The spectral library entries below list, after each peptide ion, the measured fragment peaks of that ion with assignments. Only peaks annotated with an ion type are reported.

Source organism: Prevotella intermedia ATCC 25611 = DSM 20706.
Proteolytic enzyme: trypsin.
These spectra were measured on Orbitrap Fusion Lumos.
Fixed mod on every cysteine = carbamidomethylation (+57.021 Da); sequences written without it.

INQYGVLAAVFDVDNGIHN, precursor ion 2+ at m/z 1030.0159
mz: 110.071, int: 19 (imm(H))
mz: 228.134, int: 46 (b2)
mz: 243.109, int: 46 (internal-NQ)
mz: 252.109, int: 17 (y2-H2O)
mz: 264.134, int: 17 (internal-QY-CO)
mz: 270.120, int: 100 (y2)
mz: 292.130, int: 13 (internal-QY)
mz: 320.162, int: 14 (internal-YGV)
mz: 356.193, int: 47 (b3)
mz: 463.196, int: 15 (internal-NQYG)
mz: 519.256, int: 15 (b4)
mz: 537.242, int: 19 (y5-NH3)
mz: 554.269, int: 42 (y5)
mz: 658.325, int: 15 (b6-NH3)
mz: 669.296, int: 34 (y6)
mz: 675.345, int: 19 (b6)
mz: 768.366, int: 45 (y7)
mz: 883.391, int: 16 (y8)
mz: 1129.529, int: 52 (y10)
mz: 1183.537, int: 18 (y11-NH3)
mz: 1200.566, int: 45 (y11)
mz: 1254.581, int: 16 (y12-NH3)
mz: 1271.602, int: 48 (y12)
mz: 1367.659, int: 17 (y13-NH3)
mz: 1384.688, int: 29 (y13)
mz: 1385.695, int: 33 (y13 13C)
mz: 1540.775, int: 23 (y15)
mz: 1703.848, int: 18 (y16)
How sure: 0.99